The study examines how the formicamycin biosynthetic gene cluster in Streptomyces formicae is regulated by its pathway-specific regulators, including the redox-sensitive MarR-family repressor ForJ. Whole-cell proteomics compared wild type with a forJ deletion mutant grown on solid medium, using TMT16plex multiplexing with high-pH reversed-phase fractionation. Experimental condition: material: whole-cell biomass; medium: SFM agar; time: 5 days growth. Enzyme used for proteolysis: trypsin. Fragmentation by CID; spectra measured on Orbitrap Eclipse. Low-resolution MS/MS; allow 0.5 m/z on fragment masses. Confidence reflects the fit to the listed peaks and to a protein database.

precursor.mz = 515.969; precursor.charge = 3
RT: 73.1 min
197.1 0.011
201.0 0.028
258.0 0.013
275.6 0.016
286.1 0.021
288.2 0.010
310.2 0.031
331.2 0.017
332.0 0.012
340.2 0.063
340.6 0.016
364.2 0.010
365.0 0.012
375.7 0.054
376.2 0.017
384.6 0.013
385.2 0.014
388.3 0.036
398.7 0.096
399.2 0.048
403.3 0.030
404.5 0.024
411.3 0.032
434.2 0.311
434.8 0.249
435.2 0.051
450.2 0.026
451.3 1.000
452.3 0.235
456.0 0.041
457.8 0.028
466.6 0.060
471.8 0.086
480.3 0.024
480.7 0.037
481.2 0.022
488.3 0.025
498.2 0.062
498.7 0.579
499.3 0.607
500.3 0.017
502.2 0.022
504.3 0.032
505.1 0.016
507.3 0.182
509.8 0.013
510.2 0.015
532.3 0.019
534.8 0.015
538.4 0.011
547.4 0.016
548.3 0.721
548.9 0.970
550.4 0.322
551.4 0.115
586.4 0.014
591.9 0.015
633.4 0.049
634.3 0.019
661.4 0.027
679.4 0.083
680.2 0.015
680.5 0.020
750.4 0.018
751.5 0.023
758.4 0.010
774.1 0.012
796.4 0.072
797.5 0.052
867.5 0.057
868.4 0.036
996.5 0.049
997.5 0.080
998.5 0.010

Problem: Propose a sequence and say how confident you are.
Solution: [+304.2071]-AAWYAEVK[+304.2071] (confident, 99%)

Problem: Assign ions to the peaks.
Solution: 451.3 -> y1; 548.3 -> b7(2+); 498.7 -> b6(2+); 550.4 -> y2; 434.2 -> b5(2+); 452.3 -> y1+i; 551.4 -> y2+i; 398.7 -> b4(2+); 679.4 -> y3; 796.4 -> b4; 340.2 -> y3(2+); 867.5 -> b5; 375.7 -> y4(2+); 633.4 -> b3; 996.5 -> b6; 868.4 -> b5+i; 661.4 -> y3-18; 634.3 -> b3+i

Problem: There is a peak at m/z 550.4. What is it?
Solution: The peak at m/z 550.4 belongs to y2, i.e. the last 2 residues (VK), charge 1+.